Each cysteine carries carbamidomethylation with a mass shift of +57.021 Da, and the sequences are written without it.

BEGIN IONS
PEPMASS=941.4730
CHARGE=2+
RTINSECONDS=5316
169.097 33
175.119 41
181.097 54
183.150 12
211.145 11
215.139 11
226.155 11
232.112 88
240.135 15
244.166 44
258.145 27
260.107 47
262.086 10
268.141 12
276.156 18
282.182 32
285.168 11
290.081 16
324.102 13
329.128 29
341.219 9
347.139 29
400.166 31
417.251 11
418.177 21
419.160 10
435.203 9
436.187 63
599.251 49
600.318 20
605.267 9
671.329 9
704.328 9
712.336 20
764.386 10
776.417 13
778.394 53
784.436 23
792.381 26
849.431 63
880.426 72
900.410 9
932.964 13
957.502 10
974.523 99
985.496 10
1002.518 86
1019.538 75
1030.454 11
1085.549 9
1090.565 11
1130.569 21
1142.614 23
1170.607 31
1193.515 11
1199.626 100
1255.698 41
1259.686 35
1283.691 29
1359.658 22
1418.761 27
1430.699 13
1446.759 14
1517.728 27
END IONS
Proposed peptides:
  QRYWGTPIPALYCEK (very high)
Modified residues: only the fixed ones | Monoisotopic mass: 1880.9243 Da | Precursor error: +3.8 ppm | Matched intensity: 41% | Bonds covered: 7 of 14 | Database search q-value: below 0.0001 | Protein: Leucine--tRNA ligase (leuS, Q8RIQ3) | Location: 425-439 | Organism: Fusobacterium nucleatum | Neutral mass: 1880.931 Da | Residues the ladder does not order: Q1-R2, Y3-T6, P7-I8, P9-A10, E14-K15
Interpreted peaks:
y2: 276.156
y3: 436.187
y4: 599.251
y5: 712.336
y7: 880.426
y9: 1090.565
b2: 285.168
b6: 792.381
b8: 1002.518
b10: 1170.607
b11: 1283.691
b12: 1446.759
y2-H2O: 258.145
y3-H2O: 418.177
y3-NH3: 419.160
b2-NH3: 268.141
b8-NH3: 985.496
a6: 764.386
a8: 974.523
a10: 1142.614
a11: 1255.698
a12: 1418.761
precursor-NH3^2: 932.964
IPA internal: 282.182

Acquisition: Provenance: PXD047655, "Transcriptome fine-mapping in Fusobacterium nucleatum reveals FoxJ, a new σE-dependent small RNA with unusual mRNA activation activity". The sample was obtained from Fusobacterium nucleatum subsp. nucleatum ATCC 23726. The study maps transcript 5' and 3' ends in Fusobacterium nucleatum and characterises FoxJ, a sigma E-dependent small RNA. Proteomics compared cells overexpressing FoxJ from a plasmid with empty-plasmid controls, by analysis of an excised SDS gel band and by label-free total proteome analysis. Conditions of this sample: strain: ATCC 23726; material: cells; genome: NZ_CP028109.1. The protein sample was treated with trypsin for digestion. Data were collected with HCD fragmentation on Orbitrap Fusion.